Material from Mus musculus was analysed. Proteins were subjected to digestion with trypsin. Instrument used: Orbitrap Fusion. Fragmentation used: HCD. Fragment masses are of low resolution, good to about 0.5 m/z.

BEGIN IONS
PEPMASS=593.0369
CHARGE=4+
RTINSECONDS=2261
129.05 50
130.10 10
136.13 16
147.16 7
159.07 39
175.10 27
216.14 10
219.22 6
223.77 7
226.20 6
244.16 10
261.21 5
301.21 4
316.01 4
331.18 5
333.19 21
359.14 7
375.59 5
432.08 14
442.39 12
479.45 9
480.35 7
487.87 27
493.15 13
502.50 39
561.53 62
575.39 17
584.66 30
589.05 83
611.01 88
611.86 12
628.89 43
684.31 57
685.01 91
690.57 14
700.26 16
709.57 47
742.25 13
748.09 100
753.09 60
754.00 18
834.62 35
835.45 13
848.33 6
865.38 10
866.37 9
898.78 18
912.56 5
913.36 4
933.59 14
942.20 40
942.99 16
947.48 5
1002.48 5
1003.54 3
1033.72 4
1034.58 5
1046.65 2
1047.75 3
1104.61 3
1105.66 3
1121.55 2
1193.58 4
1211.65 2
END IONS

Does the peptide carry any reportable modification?
Modifications to report: none.

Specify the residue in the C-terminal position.
R (arginine).

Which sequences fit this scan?
KDGWSQYHFVASSSTIERDR, probability 0.99

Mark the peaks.
immonium Y 136.13, immonium W 159.07, y1 175.10, a2 216.14, y3²⁺ 223.77, b2-H2O 226.20, b2 244.16, b3 301.21, y13³⁺ 502.50, y10²⁺ 561.53, y4 575.39, y11²⁺ 611.01, y12²⁺ 684.31, y17³⁺ 690.57, y18³⁺ 709.57, y13²⁺ 753.09, y14²⁺ 834.62, b7-NH3 848.33, b7 865.38, y15²⁺ 898.78, y16²⁺ 942.20, b8 1002.48, b8 iso1 1003.54, y10-NH3 1104.61, y10 1121.55

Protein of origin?
Catenin delta-2 (Ctnnd2, O35927), residues 1050 to 1069.